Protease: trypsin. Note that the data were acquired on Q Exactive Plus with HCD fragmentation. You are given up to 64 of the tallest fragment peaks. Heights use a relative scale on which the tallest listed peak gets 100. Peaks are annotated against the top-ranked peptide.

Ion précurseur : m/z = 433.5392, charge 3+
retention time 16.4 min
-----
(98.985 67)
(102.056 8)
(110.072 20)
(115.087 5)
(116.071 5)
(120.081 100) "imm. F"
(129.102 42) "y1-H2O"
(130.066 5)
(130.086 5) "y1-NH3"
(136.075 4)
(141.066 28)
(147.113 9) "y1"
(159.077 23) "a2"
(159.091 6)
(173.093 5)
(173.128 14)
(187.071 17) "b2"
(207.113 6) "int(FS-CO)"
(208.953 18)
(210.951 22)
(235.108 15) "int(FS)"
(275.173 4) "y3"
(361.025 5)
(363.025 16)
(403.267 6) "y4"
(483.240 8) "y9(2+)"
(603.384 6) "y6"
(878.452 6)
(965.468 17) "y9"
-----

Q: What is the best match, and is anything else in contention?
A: ADFSDC[Carbamidomethyl]SLKGAK
Confidence in the match: 0.99

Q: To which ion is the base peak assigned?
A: The signal at m/z 120.081 is annotated imm. F: the immonium ion of phenylalanine.

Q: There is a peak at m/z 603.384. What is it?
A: That peak, m/z 603.384, is y6: the last 6 residues (SLKGAK), charge 1+.